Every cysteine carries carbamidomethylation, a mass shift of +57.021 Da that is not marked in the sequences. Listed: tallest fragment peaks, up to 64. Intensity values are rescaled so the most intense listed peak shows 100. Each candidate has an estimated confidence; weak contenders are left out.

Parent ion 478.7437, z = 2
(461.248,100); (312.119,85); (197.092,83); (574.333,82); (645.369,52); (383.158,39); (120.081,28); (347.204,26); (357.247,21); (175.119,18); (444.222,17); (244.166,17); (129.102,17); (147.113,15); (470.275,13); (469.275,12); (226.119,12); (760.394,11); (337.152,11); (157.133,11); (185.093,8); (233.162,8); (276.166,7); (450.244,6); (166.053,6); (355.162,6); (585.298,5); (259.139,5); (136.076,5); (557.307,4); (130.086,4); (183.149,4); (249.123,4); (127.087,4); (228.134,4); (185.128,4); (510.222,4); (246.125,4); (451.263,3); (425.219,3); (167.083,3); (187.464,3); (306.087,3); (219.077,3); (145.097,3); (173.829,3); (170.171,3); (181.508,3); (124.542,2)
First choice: VN(-nh3)DALNATR
Reliability: 75%
Precursor neutral mass: 955.473 Da
Peak assignments: {"internal-AL-CO": 157.133, "y(1)": 175.119, "internal-AL": 185.128, "b(2)": 197.092, "internal-LN": 228.134, "y(2)-NH3": 259.139, "y(2)": 276.166, "b(3)": 312.119, "y(3)": 347.204, "a(4)": 355.162, "b(4)": 383.158, "y(4)-NH3": 444.222, "y(4)": 461.248, "y(5)-NH3": 557.307, "y(5)": 574.333, "y(6)": 645.369, "y(7)": 760.394}

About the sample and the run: Organisms in this study: Spodoptera frugiperda and Trichoplusia ni. The peptides come from proteins digested with trypsin. Where isotope peaks gave a fragment's charge, it was converted to its singly charged m/z.